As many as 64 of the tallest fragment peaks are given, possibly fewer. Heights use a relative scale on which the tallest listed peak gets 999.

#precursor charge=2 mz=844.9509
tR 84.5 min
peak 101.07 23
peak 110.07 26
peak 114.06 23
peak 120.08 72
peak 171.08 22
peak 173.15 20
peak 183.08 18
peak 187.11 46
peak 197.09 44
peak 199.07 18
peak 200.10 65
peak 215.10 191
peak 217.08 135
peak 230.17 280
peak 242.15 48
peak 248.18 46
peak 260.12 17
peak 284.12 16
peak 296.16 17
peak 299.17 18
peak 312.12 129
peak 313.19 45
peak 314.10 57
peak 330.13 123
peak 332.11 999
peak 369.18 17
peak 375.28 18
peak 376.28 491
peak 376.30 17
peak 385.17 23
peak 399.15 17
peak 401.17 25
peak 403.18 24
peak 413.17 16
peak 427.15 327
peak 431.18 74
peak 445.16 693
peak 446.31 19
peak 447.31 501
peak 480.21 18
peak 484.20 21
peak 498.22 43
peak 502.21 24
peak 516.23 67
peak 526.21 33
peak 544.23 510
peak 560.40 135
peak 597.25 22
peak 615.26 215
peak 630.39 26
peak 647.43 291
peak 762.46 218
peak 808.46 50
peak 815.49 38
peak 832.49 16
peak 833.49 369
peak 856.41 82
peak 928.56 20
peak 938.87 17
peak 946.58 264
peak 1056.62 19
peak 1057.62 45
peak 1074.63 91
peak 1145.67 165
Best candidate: [+42.0106]-ATDDVAQLADSLAK[+229.1629] [secure]
PTMs: acetylation on the N-terminus and a TMT 6/10/11-plex tag on K14
Precursor error: +2.4 ppm
Intensity explained: 92%
Protein match: Ran GTPase-activating protein 1 (RANGAP1, A0A669EC60)
Residues: 2-15
Protein's organism: Oreochromis niloticus
Ions assigned: 376.28: y1, 447.31: y2, 560.40: y3, 647.43: y4, 762.46: y5, 833.49: y6, 946.58: y7, 1074.63: y8, 1145.67: y9, 114.06: b1, 215.10: b2, 330.13: b3, 445.16: b4, 544.23: b5, 615.26: b6, 856.41: b8, 815.49: y6-H2O, 928.56: y7-H2O, 1056.62: y8-H2O, 1057.62: y8-NH3, 197.09: b2-H2O, 312.12: b3-H2O, 427.15: b4-H2O, 526.21: b5-H2O, 597.25: b6-H2O, 187.11: a2, 516.23: a5, 199.07: TD-H2O internal, 200.10: AQ internal, 217.08: TD internal, 242.15: QL internal, 299.17: VAQ internal, 313.19: AQL internal, 314.10: TDD-H2O internal, 332.11: TDD internal, 401.17: DDVA internal, 431.18: TDDV internal, 101.07: Imm-Q, 230.17: tag ion

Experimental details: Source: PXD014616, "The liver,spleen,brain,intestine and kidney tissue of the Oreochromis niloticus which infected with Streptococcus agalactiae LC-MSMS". The biological material was derived from Oreochromis niloticus niloticus. The sample: fraction: 5. Enzyme used for proteolysis: trypsin. Fragmentation by HCD; spectra measured on Q Exactive.